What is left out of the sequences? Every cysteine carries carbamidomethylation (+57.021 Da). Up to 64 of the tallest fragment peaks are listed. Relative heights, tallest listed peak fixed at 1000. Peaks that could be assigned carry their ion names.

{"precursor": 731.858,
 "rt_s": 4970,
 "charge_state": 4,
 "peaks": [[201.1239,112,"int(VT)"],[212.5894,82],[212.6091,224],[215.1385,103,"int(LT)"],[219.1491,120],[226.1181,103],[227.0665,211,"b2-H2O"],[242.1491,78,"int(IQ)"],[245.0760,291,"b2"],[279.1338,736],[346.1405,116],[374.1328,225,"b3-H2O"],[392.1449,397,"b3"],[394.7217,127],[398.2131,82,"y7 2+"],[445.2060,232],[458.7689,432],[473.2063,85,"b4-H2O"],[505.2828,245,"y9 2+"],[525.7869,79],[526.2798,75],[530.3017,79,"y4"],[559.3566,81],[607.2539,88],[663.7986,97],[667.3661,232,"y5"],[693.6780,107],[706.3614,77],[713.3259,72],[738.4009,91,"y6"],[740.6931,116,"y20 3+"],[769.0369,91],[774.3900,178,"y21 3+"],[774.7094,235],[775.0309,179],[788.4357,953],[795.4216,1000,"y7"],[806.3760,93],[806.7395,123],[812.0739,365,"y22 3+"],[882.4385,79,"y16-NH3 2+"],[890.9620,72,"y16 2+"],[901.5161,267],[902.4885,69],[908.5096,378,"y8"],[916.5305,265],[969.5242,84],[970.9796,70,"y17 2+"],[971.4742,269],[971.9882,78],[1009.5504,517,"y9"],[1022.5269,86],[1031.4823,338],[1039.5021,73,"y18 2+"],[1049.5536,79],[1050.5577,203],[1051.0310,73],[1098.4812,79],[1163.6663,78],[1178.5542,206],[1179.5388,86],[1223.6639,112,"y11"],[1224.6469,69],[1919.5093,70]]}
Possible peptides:
  EDFVLTAAHCWGSNIN(+0.98)VTLGAHNIQR (70%)
  EDFVLTAAHCWGSN(+0.98)INVTLGAHNIQR (30%)
The fragments leave the site open.
Organism: Homo sapiens

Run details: The sample material stems from Homo sapiens. The protease here was trypsin. Fragmented using HCD.